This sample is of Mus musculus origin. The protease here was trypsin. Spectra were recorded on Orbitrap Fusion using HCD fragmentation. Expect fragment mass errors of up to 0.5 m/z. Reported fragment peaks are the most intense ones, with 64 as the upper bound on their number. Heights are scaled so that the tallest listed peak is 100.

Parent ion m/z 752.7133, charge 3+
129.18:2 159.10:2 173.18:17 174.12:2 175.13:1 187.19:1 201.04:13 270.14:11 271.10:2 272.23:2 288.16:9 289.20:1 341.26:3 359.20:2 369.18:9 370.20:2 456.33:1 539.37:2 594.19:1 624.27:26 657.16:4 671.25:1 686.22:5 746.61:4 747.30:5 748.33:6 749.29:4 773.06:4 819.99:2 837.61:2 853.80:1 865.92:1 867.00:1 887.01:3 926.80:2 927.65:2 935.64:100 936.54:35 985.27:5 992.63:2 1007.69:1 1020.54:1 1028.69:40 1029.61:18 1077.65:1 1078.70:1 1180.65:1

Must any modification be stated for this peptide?
No modification to report.

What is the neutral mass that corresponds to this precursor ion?
The value is 2255.118 Da, the product of (m/z − 1.00728) and 3.

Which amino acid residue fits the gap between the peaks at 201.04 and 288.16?
The spacing of 87.12 matches serine (S), whose residue mass is 87.03.

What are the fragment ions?
a2 or y3²⁺ (173.18); b2 (201.04); b3-H2O (270.14); b3 (288.16); b4-H2O (369.18); b4-H2O iso1 (370.20); y16³⁺ (624.27); y18³⁺ (686.22); y13²⁺ (773.06); y14²⁺ (837.61); y15²⁺ (887.01); y16²⁺ (935.64); y17²⁺ (985.27); y18²⁺ (1028.69)

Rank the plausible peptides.
#1 TVSVPVEGRPHGEHEYHLGR | almost certain

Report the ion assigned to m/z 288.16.
m/z 288.16: b3, the first 3 residues (TVS), charge 1+.

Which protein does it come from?
Ras/Rap GTPase-activating protein SynGAP (Syngap1, F6SEU4), residues 85 to 104.